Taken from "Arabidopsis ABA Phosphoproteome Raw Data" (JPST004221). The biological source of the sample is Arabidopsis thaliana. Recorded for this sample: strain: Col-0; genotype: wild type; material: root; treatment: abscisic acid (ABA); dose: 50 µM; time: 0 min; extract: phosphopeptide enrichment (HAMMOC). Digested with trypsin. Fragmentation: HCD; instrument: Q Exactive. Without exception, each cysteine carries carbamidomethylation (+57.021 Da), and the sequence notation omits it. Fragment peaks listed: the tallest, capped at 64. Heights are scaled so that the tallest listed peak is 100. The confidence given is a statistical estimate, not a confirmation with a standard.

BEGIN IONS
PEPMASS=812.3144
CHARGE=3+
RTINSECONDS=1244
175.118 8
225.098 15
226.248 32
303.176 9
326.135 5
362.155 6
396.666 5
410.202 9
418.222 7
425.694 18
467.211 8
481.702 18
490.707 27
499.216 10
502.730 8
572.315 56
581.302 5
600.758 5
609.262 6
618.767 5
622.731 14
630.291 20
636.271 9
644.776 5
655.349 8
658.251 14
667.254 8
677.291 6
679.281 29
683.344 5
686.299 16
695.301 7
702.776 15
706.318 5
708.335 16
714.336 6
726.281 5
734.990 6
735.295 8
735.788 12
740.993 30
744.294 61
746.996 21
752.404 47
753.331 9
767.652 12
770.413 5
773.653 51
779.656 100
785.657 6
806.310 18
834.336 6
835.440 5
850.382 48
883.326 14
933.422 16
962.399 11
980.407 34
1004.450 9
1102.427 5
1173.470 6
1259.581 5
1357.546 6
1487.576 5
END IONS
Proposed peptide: HSHHHS[+79.9663]SSTPSAAT[+79.9663]PT[+79.9663]PTAGAR (50%) / HSHHHSS[+79.9663]STPSAAT[+79.9663]PT[+79.9663]PTAGAR (35%) / HSHHHSSST[+79.9663]PSAAT[+79.9663]PT[+79.9663]PTAGAR (5%) / HSHHHSSS[+79.9663]TPSAAT[+79.9663]PT[+79.9663]PTAGAR (5%)
Measured neutral mass: 2433.921 Da
Peaks accounted for, assuming the first: 175.118 -> y1, 225.098 -> b2, 303.176 -> y3, 362.155 -> b3, 396.666 -> b7-H3PO4++, 425.694 -> y8++, 467.211 -> y9-H3PO4++, 490.707 -> b9-H3PO4++, 499.216 -> b4, 502.730 -> y10-H3PO4++, 572.315 -> y6, 622.731 -> b11-H2O++, 630.291 -> y13-H3PO4++, 636.271 -> b5, 655.349 -> y7-H3PO4, 658.251 -> b12-H2O++, 667.254 -> b12++, 679.281 -> y13++, 702.776 -> b13++, 744.294 -> b14-H3PO4++, 752.404 -> y8-H3PO4, 753.331 -> y7, 779.656 -> parent-H3PO4+++, 806.310 -> parent-H2O+++, 850.382 -> y8, 883.326 -> b16-H3PO4++, 933.422 -> y9-H3PO4, 980.407 -> b9-H3PO4, 1004.450 -> y10-H3PO4, 1102.427 -> y10, 1173.470 -> y11, 1259.581 -> y13-H3PO4, 1357.546 -> y13, 1487.576 -> b14-H3PO4